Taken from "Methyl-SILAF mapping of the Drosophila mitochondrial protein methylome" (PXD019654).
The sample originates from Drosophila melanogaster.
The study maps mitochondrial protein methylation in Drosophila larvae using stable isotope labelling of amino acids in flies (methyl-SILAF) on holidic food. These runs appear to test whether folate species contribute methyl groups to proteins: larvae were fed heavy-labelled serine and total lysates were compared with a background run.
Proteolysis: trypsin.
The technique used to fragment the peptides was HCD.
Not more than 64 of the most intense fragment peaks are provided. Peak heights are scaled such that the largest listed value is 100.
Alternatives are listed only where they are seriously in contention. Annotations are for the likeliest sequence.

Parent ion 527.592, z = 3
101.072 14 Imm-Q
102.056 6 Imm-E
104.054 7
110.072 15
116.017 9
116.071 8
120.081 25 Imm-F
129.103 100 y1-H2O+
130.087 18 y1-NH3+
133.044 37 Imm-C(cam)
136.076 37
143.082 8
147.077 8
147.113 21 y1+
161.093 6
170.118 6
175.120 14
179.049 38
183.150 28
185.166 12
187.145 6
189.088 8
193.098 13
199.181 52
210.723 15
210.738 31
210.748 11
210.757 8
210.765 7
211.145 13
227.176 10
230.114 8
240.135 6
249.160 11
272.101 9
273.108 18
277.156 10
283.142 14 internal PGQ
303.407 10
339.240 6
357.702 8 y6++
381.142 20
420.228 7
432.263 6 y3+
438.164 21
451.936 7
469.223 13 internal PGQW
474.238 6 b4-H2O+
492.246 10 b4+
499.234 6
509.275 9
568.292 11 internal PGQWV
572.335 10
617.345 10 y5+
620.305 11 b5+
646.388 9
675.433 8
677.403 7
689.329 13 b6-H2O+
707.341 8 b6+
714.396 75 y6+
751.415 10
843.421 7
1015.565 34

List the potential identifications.
KSFEQSC[Carbamidomethyl]PGQWVK - 0.99

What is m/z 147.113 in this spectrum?
Peak m/z 147.113 -> y1+: the last residue (K), charge 1+.

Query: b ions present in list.
b4, b5 and b6.